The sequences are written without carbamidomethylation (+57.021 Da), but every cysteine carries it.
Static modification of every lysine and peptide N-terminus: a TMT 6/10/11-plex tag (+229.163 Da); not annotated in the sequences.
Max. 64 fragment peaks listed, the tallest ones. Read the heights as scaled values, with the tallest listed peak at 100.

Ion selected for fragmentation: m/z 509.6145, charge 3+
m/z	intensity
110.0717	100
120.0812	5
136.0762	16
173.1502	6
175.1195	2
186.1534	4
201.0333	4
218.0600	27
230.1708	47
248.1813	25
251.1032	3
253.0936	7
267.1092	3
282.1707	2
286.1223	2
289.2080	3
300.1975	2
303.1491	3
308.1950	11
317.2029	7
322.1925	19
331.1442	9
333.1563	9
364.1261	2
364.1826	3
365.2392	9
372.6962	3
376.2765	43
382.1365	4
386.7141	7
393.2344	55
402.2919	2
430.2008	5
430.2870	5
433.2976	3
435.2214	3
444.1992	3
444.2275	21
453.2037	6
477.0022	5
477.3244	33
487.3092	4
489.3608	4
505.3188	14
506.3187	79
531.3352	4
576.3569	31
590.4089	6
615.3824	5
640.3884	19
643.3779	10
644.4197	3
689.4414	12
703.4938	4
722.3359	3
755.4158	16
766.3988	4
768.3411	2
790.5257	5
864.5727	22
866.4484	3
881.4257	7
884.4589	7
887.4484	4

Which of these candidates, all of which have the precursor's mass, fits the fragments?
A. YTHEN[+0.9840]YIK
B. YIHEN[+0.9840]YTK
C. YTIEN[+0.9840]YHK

The answer is YIHEN[+0.9840]YTK, option B. Ion matches (b and y): 3 for A, 12 for B and 2 for C.

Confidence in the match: 99%
Fragment matches: {"376.2765": "y1", "477.3244": "y2", "640.3884": "y3", "755.4158": "y4", "884.4589": "y5", "393.2344": "b1", "506.3187": "b2", "643.3779": "b3", "322.1925": "b3 2+", "386.7141": "b4 2+", "887.4484": "b5", "444.2275": "b5 2+", "866.4484": "y5-H2O", "435.2214": "b5-H2O 2+", "365.2392": "a1", "615.3824": "a3", "267.1092": "int(HE)", "364.1261": "int(HEN[+0.9840]-H2O)", "382.1365": "int(HEN[+0.9840])", "110.0717": "imm(H)", "136.0762": "imm(Y)", "230.1708": "whole tag"}